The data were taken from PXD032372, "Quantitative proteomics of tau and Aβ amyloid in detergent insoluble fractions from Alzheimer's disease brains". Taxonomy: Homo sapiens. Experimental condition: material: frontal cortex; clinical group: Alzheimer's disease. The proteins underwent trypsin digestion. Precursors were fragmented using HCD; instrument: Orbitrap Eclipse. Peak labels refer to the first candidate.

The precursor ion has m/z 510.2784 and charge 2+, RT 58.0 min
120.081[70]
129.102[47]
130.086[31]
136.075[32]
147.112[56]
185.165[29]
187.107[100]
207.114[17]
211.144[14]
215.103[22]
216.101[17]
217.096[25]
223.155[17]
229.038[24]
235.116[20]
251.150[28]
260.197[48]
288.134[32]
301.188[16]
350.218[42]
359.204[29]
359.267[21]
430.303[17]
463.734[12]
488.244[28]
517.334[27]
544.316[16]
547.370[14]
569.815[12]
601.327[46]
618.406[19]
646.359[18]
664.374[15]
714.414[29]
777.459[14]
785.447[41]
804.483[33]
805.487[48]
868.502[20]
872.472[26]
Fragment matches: 120.081 imm(F), 207.114 a2, 217.096 b2-H2O, 288.134 b3-H2O, 359.204 y3, 488.244 y4, 601.327 y5, 714.414 y6, 785.447 y7, 872.472 y8
Proposed sequence: FSALLEPSR (99%)
Formula: C46H74N12O14
Calculated monoisotopic mass: 1018.5447 Da
Error: -2.4 ppm
Matched intensity: 29%
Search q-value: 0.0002
Protein match: Microtubule-associated serine/threonine-protein kinase 1 (MAST1, Q9Y2H9)
Location: 798-806
Protein's organism: Homo sapiens
Apparently also in the isolation window: VIHLSNLPHSGYSDSAVLK (4+, m/z 510.02): 147.112 y1, 260.197 y2, 350.218 b3, 430.303 y4, 517.334 y5, 664.374 b6, 777.459 b7